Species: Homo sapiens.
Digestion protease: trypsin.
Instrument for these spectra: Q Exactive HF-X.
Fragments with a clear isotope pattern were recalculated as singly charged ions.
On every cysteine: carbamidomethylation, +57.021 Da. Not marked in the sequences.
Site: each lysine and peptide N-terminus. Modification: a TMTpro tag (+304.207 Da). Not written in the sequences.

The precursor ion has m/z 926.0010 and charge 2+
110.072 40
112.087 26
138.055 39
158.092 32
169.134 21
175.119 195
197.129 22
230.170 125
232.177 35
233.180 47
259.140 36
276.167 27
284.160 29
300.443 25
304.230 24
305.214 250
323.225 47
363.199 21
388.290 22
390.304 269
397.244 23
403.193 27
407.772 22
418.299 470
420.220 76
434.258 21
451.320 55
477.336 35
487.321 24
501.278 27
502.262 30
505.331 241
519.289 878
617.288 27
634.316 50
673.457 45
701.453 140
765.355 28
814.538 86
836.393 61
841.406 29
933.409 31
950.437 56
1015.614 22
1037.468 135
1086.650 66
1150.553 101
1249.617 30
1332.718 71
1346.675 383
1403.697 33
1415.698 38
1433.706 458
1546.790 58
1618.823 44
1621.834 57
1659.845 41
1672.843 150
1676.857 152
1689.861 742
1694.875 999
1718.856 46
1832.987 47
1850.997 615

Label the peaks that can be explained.
y1 = 175.119; y2 = 276.167; y3 = 363.199; y4 = 420.220; y5 = 519.289; y6 = 634.316; y7 = 765.355; y8 = 836.393; y9 = 950.437; y10 = 1037.468; y11 = 1150.553; y12 = 1249.617; y13 = 1346.675; y14 = 1433.706; b1 = 418.299; b2 = 505.331; b4 = 701.453; b5 = 814.538; b7 = 1015.614; b8 = 1086.650; b10 = 1332.718; y1-NH3 = 158.092; y2-NH3 = 259.140; y4-NH3 = 403.193; y5-H2O = 501.278; y5-NH3 = 502.262; y6-NH3 = 617.288; y9-NH3 = 933.409; y14-H2O = 1415.698; b2-H2O = 487.321; b14-NH3 = 1659.845; a1 = 390.304; a2 = 477.336; a4 = 673.457; precursor = 1850.997; int. PV-CO = 169.134; int. PV = 197.129; int. SPV = 284.160; int. SPVL = 397.244; immonium R-NH3 = 112.087; whole tag = 305.214

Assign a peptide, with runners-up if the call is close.
ISPVLSNAMDVGSTR (almost certain)

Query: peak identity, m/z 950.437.
For m/z 950.437, the assignment is y9: the last 9 residues (NAMDVGSTR), charge 1+.

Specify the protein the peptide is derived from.
Coiled-coil domain-containing protein 141 (CCDC141, Q6ZP82), residues 477 to 491.

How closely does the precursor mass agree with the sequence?
Error in ppm: -1.0 (calculated m/z 926.0019).

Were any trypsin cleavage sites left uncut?
None present.